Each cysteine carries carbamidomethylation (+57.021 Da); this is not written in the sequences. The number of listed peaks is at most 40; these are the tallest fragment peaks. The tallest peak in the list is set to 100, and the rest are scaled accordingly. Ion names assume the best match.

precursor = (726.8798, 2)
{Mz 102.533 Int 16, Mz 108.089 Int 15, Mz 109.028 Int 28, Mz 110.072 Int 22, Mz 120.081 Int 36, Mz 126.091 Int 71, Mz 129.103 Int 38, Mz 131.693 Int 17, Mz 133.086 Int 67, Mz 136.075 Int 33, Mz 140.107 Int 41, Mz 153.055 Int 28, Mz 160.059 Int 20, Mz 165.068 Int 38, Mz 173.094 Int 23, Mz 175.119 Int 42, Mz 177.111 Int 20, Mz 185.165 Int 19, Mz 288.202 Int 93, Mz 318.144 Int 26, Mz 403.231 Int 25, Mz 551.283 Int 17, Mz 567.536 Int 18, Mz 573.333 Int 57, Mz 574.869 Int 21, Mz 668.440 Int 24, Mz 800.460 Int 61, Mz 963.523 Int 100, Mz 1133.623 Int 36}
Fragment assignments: 175.12 [y1]; 288.20 [y2]; 403.23 [y3]; 573.33 [y5]; 800.46 [y7]; 963.52 [y8]; 1133.62 [y9]; 173.09 [b2]; 126.09 [K(ac)-NH3 immonium]; 136.08 [Y immonium]
ID: TAM[Oxidation]K[Acetyl]YNLGLDLR
Probability correct: 99%
Competing matches: -
Modified residues: oxidation on M3 and acetylation on K4; Molecular formula: C63H105N17O20S; Monoisotopic mass: 1451.7443 Da; Backbone bonds with an ion: 8 of 11; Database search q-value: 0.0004

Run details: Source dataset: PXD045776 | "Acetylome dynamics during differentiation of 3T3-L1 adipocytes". Taxonomy: Mus musculus. Sample conditions: strain: 3T3-L1; material: differentiating adipocyte cells; extract: acetyl-lysine peptide immunoaffinity enrichment. The peptides come from proteins digested with trypsin. MS instrument: Q Exactive HF.